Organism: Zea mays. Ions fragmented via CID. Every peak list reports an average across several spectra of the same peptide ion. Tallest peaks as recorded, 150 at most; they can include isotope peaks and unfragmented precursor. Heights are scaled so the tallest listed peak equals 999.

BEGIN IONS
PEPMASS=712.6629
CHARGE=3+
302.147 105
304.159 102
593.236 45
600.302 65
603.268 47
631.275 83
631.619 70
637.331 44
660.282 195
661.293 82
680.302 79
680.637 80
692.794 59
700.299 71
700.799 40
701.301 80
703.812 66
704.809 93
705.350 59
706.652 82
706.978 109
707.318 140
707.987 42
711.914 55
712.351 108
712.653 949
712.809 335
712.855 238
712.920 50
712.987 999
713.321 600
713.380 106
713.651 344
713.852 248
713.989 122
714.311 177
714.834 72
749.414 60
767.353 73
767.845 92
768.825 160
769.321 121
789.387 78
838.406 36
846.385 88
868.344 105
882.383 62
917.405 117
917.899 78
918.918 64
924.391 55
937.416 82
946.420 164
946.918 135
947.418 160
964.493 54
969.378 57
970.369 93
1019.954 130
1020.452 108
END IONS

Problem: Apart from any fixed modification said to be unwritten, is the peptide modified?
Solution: None.

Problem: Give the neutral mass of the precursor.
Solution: The calculation (m/z − 1.00728) × 3 returns 2134.967 Da.

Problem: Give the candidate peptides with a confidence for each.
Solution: {"PFGANIHTLGSEDHGPSDER": "99%"}

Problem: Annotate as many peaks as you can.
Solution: prec^3 (712.653) | y6 (660.282) | y18^2 (946.420) | y18^2 M+2 (947.418) | y14^2 (768.825) | prec-H2O^3 M+2 (707.318) | y18^2 M+1 (946.918) | y19^2 (1019.954) | y14^2 M+1 (769.321) | prec-H2O^3 M+1 (706.978) | y19^2 M+1 (1020.452) | b3 (302.147) | y2 (304.159) | b15^2 M+1 (767.845) | y18^3 (631.275) | prec-H2O^3 (706.652) | y6 M+1 (661.293) | y18-H2O^2 (937.416) | y19^3 M+1 (680.637) | y19^3 (680.302) | b15^2 (767.353) | y13^2 (700.299) | y18^3 M+1 (631.619) | b6 (600.302) | y16^2 (882.383) | y5 (603.268) | y11^2 (593.236) | y13^2 M+1 (700.799) | b8 (838.406)